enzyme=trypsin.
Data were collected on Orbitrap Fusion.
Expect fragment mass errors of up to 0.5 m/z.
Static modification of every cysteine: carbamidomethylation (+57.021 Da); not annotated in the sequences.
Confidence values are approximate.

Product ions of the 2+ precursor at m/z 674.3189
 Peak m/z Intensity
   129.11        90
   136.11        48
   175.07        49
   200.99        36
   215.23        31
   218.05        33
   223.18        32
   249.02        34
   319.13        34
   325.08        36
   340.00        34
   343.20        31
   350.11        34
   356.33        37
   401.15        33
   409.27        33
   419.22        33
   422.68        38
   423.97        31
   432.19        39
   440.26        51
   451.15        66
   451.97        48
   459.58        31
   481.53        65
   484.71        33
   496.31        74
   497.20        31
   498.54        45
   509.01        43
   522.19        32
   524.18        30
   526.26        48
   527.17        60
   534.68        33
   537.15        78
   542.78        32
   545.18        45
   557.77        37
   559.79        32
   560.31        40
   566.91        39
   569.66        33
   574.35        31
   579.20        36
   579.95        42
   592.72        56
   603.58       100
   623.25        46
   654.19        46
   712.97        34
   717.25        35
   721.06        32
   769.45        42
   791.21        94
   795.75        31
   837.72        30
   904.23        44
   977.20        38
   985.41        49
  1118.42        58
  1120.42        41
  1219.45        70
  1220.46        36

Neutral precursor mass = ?
The expression (m/z − 1.00728) × 2 evaluates to 1346.623 Da.

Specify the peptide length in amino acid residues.
Residue count: 10.

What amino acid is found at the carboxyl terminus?
That is arginine (R).

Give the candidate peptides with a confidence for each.
#1 KTWYDQSTYR, confident, 99%

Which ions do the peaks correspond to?
| m/z | ion |
|---|---|
| 175.07 | y1 |
| 526.26 | y4 |
| 654.19 | y5 |
| 1118.42 | y8 |
| 559.79 | y8++ |
| 1219.45 | y9 |
| 579.20 | b4 |
| 136.11 | imm(Y) |
| 1220.46 | y9 M+1 |